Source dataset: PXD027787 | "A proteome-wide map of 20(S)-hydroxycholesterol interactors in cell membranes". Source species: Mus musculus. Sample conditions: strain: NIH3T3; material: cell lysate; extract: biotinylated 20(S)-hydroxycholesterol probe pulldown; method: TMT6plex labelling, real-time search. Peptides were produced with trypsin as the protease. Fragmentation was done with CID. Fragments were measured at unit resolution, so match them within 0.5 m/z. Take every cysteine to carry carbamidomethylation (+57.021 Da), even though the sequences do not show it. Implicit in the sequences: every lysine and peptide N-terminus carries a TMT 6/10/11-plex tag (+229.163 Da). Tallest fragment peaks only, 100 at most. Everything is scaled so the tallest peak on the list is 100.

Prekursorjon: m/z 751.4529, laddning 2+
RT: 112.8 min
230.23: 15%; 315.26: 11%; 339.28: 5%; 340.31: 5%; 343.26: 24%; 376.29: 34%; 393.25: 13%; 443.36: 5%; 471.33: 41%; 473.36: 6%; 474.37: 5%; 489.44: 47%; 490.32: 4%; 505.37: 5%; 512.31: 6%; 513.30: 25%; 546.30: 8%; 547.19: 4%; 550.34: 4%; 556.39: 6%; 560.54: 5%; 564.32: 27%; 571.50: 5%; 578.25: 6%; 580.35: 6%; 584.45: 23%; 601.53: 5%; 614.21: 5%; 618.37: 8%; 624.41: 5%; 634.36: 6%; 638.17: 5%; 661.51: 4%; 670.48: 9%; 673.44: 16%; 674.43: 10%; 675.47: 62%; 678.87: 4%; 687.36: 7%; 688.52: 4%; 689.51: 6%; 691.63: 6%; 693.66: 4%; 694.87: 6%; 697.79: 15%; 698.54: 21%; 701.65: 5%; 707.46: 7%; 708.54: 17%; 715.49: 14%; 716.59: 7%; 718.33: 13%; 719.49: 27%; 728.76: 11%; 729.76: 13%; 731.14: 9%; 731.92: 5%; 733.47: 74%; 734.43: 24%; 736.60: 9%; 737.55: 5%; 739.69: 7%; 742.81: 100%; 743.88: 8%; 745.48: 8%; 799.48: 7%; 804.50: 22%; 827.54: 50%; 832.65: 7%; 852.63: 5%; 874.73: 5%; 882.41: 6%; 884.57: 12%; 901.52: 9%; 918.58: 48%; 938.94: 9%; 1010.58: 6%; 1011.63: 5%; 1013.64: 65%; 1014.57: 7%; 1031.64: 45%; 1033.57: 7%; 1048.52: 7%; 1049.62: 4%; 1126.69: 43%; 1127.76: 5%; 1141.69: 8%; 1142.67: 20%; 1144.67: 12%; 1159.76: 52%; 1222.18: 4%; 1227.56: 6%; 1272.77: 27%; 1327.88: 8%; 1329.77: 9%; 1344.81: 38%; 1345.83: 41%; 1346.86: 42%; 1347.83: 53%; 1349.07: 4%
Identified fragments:
- y1 +K, 376.29
- y2 +L, 489.44
- y3 +E, 618.37
- y4 +G, 675.47
- y5 +E, 804.50
- y6 +N, 918.58
- y7 +L, 1031.64
- y8 +Q, 1159.76
- y8²⁺, 580.35
- b1 +L, 343.26
- b2 +Q, 471.33
- b3 +L, 584.45
- b4 +N, 698.54
- b5 +E, 827.54
- b6 +G, 884.57
- b7 +E, 1013.64
- b8 +L, 1126.69
- y6-NH3, 901.52
- y8-H2O, 1141.69
- y8-NH3, 1142.67
- a1, 315.26
- a2, 443.36
- a3, 556.39
- a4, 670.48
- parent-H2O²⁺, 742.81
- y2+i, 490.32
- b8+i, 1127.76
Top candidate: LQLNEGELK
How sure: almost certain
Calculated mass: 1500.8917 Da | Precursor error: -0.3 ppm | Matched intensity: 48% | Bond coverage: 8 of 8 | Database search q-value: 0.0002 | Organism: Mus musculus | Precursor neutral mass: 1500.891 Da